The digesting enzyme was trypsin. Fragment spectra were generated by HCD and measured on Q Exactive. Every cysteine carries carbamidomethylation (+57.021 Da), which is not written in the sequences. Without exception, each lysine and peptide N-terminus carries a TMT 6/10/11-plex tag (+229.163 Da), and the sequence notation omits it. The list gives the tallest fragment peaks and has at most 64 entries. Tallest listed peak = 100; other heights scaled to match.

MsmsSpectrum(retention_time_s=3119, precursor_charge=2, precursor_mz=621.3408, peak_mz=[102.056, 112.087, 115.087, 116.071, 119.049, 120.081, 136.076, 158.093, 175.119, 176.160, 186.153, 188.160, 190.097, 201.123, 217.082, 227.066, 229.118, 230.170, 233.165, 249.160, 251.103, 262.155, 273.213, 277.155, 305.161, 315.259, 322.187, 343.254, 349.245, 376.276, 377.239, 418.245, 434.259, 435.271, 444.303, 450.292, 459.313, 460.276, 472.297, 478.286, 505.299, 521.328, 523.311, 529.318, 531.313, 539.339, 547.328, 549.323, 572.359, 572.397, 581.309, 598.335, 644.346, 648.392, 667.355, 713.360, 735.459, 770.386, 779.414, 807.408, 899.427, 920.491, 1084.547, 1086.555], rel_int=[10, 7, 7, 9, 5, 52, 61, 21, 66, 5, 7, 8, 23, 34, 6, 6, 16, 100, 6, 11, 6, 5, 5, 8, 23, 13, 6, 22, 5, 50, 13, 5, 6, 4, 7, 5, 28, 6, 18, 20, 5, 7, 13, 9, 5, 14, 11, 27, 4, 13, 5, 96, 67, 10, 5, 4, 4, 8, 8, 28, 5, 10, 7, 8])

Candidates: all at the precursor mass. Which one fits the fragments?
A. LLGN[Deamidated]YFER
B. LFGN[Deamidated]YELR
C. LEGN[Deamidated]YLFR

C, i.e. LEGN[Deamidated]YLFR.

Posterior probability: 99%
Peak assignments: 102.056 -> immonium E, 112.087 -> immonium R-NH3, 120.081 -> immonium F, 136.076 -> immonium Y, 158.093 -> y1-NH3, 175.119 -> y1, 230.170 -> tag ion, 249.160 -> internal YL-CO, 277.155 -> internal YL, 305.161 -> y2-NH3, 315.259 -> a1, 322.187 -> y2, 343.254 -> b1, 418.245 -> y3-NH3, 435.271 -> y3, 444.303 -> a2, 472.297 -> b2, 529.318 -> b3, 581.309 -> y4-NH3, 598.335 -> y4, 644.346 -> b4, 713.360 -> y5, 770.386 -> y6, 779.414 -> a5, 807.408 -> b5, 899.427 -> y7, 920.491 -> b6